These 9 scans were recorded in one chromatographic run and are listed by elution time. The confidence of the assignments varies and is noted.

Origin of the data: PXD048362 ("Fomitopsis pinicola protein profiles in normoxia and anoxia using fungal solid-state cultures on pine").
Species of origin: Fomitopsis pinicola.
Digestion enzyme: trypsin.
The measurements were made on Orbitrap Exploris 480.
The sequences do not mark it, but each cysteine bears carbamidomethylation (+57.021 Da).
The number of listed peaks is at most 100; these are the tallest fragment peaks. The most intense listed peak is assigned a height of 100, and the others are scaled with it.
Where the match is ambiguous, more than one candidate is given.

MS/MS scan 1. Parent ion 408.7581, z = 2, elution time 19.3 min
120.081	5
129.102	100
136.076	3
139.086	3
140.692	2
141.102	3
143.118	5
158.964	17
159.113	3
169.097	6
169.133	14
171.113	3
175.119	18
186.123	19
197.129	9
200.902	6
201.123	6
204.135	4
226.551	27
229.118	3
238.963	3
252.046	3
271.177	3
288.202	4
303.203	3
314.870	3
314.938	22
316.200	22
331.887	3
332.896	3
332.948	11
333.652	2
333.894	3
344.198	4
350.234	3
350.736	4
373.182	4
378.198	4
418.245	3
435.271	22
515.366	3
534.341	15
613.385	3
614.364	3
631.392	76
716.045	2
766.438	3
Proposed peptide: GKPVFIR - good
Modifications: none | Matched intensity: 46% | Cleavages seen: 5 of 6 | Observed mass: 815.502 Da | Residues whose order the peaks leave open: G1-K2
Fragment matches: 631.39 is y5; 435.27 is y3; 316.20 is y5²⁺; 186.12 is b2; 175.12 is y1; 534.34 is y4; 169.13 is int PV-CO; 197.13 is int PV; 169.10 is b2-NH3; 120.08 is immonium F; 344.20 is int PVF; 288.20 is y2; 418.25 is y3-NH3; 614.36 is y5-NH3; 271.18 is y2-NH3

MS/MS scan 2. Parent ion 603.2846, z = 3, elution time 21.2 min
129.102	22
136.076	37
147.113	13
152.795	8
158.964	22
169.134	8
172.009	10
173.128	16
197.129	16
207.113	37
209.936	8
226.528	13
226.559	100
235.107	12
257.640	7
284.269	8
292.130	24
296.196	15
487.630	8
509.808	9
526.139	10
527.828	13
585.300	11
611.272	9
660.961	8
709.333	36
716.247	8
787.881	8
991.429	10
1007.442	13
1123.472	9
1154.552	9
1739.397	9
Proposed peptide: AYGVPVVMHSDHCAHK - good
Modifications: only the fixed ones | Matched intensity: 39% | Cleavages seen: 6 of 15 | Observed mass: 1806.832 Da | Residues whose order the peaks leave open: A1-Y2, P5-V6, V7-M8, H9-H15
Fragment matches: 136.08 is immonium Y; 207.11 is a2; 709.33 is y12²⁺; 292.13 is b3; 129.10 is y1-H2O; 296.20 is int VPV; 147.11 is y1; 235.11 is b2; 991.43 is y8; 611.27 is y10²⁺

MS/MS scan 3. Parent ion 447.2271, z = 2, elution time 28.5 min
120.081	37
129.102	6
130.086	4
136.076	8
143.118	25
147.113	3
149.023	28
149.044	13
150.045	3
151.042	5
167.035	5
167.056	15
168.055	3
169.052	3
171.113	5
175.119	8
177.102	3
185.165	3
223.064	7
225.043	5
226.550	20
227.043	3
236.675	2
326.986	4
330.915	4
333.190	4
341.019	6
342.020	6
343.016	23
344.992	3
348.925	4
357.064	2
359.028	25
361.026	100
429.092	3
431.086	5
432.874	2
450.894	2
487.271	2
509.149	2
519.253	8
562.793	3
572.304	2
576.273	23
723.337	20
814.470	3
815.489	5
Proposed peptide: GIFGGEASR - good
Modifications: none | Matched intensity: 27% | Cleavages seen: 5 of 8 | Observed mass: 892.440 Da | Residues whose order the peaks leave open: G1-I2, G5-E6, A7-S8
Fragment matches: 120.08 is immonium F; 143.12 is a2; 576.27 is y6; 723.34 is y7; 519.25 is y5; 175.12 is y1; 171.11 is b2; 333.19 is y3

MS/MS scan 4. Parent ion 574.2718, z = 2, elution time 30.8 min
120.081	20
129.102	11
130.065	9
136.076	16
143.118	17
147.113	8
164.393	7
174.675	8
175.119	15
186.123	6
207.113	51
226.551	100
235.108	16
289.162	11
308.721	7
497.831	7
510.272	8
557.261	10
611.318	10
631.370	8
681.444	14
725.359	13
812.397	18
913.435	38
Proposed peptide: SFTSNTSFTR - firm
Modifications: none | Matched intensity: 44% | Cleavages seen: 6 of 9 | Observed mass: 1146.529 Da | Residues whose order the peaks leave open: S1-F2, S7-T9
Fragment matches: 207.11 is a2; 913.44 is y8; 120.08 is immonium F; 812.40 is y7; 235.11 is b2; 175.12 is y1; 725.36 is y6; 611.32 is y5; 510.27 is y4

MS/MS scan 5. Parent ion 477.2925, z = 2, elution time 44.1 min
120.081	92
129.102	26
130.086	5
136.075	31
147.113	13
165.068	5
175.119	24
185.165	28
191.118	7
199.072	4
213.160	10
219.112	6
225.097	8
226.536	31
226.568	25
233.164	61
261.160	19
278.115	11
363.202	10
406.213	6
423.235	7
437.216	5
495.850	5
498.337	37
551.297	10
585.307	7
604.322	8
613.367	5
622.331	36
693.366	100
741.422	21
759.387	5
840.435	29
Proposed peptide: LVQDPLIR - tentative / LVQDPIIR - speculative
Mass alone cannot separate the I and L versions.
Observed mass: 952.570 Da
Fragment matches under the best match: 498.34 is y4; 185.17 is a2; 175.12 is y1; 741.42 is y6; 213.16 is b2; 613.37 is y5

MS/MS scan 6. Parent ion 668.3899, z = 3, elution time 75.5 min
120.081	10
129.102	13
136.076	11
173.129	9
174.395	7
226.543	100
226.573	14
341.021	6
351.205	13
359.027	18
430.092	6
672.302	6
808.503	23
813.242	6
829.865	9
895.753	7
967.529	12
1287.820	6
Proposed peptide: no confident match
Observed mass: 2002.148 Da

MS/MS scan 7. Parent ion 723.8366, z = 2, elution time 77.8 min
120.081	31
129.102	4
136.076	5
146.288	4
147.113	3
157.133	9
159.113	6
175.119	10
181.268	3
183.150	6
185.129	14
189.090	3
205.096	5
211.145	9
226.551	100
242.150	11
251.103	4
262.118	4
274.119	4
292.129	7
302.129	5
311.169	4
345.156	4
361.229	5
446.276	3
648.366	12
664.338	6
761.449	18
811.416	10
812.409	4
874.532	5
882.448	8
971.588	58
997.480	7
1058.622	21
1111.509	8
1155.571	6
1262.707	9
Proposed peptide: no peptide assigned
Observed mass: 1445.659 Da

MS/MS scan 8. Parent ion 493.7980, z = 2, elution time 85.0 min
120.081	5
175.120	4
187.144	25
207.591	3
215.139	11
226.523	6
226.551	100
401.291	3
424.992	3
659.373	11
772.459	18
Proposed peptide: TLIEELLR - good
Modifications: none | Matched intensity: 38% | Cleavages seen: 4 of 7 | Observed mass: 985.581 Da | Residues whose order the peaks leave open: T1-L2
Fragment matches: 187.14 is a2; 772.46 is y6; 659.37 is y5; 215.14 is b2; 175.12 is y1; 401.29 is y3

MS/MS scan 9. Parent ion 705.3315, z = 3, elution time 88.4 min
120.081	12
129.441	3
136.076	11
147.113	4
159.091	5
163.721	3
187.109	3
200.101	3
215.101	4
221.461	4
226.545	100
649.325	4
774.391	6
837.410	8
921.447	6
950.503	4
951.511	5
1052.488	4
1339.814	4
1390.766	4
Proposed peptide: no confident match
Observed mass: 2112.973 Da